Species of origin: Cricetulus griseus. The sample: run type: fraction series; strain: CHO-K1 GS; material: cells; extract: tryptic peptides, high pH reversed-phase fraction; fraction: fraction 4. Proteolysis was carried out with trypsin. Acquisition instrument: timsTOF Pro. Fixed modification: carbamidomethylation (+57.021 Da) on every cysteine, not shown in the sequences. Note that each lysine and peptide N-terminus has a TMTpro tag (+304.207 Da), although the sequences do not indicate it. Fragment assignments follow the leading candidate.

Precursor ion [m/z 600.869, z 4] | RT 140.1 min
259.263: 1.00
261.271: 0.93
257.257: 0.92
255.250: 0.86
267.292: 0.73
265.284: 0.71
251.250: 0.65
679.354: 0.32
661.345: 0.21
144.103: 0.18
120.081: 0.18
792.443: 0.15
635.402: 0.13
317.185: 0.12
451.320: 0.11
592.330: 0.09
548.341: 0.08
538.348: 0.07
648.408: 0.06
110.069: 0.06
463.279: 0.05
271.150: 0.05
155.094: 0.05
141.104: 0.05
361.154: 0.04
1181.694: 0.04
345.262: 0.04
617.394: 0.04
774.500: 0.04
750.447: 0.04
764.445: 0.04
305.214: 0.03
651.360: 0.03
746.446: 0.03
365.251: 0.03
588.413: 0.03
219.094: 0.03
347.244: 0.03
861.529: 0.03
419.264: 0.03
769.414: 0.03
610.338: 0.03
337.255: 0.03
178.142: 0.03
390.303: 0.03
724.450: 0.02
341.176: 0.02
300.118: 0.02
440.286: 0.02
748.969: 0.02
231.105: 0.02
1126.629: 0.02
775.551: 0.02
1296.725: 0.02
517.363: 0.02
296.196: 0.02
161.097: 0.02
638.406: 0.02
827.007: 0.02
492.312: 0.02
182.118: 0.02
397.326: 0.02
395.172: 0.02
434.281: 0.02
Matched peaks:
y1 +K 451.320
y2 +S 538.348
y3 +P 635.402
y6(2+) +LKD 648.408
b2 +TG 463.279
b3 +E 592.330
b4 +S 679.354
b5 +I 792.443
y3-18 617.394
b4-18 661.345
a4 651.360
a5 764.445
tag ion 305.214
Proposed peptide: TGESILSLLKDPSK (0.90)
PTMs: only the fixed ones | Theoretical neutral mass: 2399.4457 Da | Explained intensity: 15% | Cleavages seen: 8 of 13 | Order taken from the database: T1-G2, L6-L8, L9-D11